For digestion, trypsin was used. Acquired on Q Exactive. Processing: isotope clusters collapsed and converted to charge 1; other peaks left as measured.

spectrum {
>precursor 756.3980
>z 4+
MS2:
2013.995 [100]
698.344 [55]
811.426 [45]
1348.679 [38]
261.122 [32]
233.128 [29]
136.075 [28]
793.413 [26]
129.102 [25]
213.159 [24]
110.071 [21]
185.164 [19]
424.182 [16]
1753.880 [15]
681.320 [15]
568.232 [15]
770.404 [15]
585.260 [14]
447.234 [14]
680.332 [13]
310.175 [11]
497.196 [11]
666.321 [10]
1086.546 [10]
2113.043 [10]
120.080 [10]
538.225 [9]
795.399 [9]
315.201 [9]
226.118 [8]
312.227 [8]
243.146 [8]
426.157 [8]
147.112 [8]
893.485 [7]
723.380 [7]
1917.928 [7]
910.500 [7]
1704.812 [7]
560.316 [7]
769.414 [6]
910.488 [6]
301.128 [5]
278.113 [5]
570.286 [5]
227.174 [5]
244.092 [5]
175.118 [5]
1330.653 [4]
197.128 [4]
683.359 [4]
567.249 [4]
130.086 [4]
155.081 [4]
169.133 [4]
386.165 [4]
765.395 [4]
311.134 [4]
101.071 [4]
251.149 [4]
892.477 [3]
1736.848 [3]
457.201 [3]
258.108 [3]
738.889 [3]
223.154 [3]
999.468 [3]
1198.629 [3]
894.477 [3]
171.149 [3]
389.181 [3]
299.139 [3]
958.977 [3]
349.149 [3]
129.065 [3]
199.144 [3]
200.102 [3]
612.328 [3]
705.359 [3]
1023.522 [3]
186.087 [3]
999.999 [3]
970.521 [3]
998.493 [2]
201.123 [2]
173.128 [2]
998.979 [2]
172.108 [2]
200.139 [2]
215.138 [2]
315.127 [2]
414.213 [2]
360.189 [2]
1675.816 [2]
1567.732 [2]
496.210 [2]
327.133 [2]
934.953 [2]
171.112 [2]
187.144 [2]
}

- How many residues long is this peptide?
  Its length is 27 residues.

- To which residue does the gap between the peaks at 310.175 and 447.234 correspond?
  Spacing 137.059 -> histidine (H), residue mass 137.059.

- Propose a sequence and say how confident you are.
  QAGADAALLVVPYYNKPTQEGLYLHYK
P(correct): 99%

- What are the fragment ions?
  101.071,a1
110.071,immonium H
129.065,internal AG
129.102,y1-18
130.086,y1-17
136.075,immonium Y
147.112,y1
169.133,internal VP-28
171.112,internal GL
171.149,internal VV-28
172.108,a2
185.164,internal LV-28
197.128,internal VP
199.144,internal VV
200.102,b2
213.159,internal LV
223.154,internal LH-28
227.174,internal LL
233.128,internal PY-28
243.146,internal NK
244.092,internal GAD
251.149,internal LH
258.108,internal QE
261.122,internal PY
278.113,internal YN
299.139,internal YY-28
301.128,internal HY
310.175,y2
311.134,b4-17
312.227,internal LVV
315.127,internal QEG
327.133,internal YY
360.189,internal VPY
414.213,internal YLH
424.182,internal PYY
426.157,b5-17
447.234,y3
496.210,b6-18
497.196,b6-17
538.225,internal PYYN
560.316,y4
567.249,b7-18
568.232,b7-17
585.260,b7
666.321,internal PYYNK
680.332,b8-18
681.320,b8-17
698.344,b8
723.380,y5
738.889,y12^2
793.413,b9-18
811.426,b9
892.477,b10-18
893.485,y7
910.500,b10
958.977,y15^2
998.493,y16-18^2
1348.679,y11
1736.848,y14-17
1753.880,y14
2013.995,y16

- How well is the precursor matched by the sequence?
  Against the calculated m/z of 756.3973, the error is +1.0 ppm.